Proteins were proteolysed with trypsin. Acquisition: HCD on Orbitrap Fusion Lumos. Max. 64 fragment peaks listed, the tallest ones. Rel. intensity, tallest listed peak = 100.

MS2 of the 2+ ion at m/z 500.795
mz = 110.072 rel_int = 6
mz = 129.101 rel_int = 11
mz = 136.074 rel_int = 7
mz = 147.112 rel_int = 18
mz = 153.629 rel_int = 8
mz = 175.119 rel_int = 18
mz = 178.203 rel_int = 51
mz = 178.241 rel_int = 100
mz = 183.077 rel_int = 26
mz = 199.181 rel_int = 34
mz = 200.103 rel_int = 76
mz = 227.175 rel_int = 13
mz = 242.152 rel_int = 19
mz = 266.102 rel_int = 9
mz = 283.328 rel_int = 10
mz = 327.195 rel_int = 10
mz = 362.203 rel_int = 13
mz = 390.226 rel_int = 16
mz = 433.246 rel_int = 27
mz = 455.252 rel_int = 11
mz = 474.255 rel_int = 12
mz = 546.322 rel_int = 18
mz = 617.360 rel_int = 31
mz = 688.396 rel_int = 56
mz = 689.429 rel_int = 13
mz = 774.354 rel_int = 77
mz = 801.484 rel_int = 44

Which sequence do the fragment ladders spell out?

The precursor appears at m/z 500.795 with charge 2+; its neutral mass is 999.575 Da.

y series, C-terminal residue first, counted from water plus a proton (19.018):
y1 147.112: +128.094 = K
y3 362.203: +215.091 = a mass that would fit N + T, or Q + S
y4 433.246: +71.043 = A
y5 546.322: +113.076 = L/I
y6 617.360: +71.038 = A
y7 688.396: +71.036 = A
y8 801.484: +113.088 = L/I
From the final y ion to the whole peptide (MH+): 199.10 = a mass that would fit A + Q

These singly charged ions give only part of the sequence: {199.10}LAALA{215.091}K. Mass does not tell L from I, so L stands for either.

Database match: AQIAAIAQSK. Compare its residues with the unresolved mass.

199.10 Da is AQ, whose residues add up to 199.096.
215.091 Da is QS, whose residues add up to 215.091.
Calculated mass 999.571 Da; observed 999.575 Da.

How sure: near certain
Peak assignments:
m/z 129.101: y1-H2O
m/z 147.112: y1
m/z 183.077: b2-NH3
m/z 200.103: b2
m/z 242.152: internal QI
m/z 362.203: y3
m/z 433.246: y4
m/z 546.322: y5
m/z 617.360: y6
m/z 688.396: y7
m/z 801.484: y8